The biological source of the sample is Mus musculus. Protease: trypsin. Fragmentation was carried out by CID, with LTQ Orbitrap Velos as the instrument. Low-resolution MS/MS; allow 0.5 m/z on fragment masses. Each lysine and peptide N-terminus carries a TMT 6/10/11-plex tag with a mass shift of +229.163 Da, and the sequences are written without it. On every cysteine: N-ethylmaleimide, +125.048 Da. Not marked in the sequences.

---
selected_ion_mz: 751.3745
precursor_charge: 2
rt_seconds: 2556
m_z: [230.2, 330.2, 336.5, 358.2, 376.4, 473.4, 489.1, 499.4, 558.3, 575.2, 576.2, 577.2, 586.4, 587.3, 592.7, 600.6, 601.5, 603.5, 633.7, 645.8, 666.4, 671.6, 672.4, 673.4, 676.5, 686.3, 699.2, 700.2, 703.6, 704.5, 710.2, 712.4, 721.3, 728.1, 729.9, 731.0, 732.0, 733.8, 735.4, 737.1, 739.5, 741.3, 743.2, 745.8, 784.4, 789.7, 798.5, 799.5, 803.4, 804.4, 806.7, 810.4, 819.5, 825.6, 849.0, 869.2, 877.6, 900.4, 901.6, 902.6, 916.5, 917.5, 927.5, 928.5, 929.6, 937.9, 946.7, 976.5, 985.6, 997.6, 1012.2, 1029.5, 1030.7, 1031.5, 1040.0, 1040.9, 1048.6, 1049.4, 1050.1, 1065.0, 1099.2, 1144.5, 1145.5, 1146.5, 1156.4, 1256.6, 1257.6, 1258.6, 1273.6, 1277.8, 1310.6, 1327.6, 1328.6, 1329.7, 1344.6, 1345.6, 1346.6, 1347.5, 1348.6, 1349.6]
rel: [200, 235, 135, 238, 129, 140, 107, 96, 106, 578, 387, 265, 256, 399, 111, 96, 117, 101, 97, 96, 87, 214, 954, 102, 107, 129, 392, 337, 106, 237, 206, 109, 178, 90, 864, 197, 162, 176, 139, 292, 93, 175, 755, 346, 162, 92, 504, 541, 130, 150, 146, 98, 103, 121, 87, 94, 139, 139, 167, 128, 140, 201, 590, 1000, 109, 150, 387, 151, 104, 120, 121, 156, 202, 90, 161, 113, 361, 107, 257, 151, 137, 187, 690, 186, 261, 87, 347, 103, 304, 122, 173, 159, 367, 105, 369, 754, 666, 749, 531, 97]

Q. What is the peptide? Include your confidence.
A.
- QCIVECTAR (confident)

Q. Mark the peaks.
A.
m/z 743.2: parent-NH3++
m/z 927.5: b5
m/z 575.2: y4
m/z 798.5: b4
m/z 699.2: b3
m/z 586.4: b2
m/z 358.2: b1
m/z 704.5: y5
m/z 330.2: a1 or y3-NH3
m/z 1144.5: y8
m/z 1310.6: b8-NH3
m/z 1327.6: b8
m/z 916.5: y7
m/z 803.4: y6
m/z 686.3: y5-H2O
m/z 558.3: a2
m/z 1256.6: b7

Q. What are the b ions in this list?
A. b1, b2, b3, b4, b5, b7 and b8.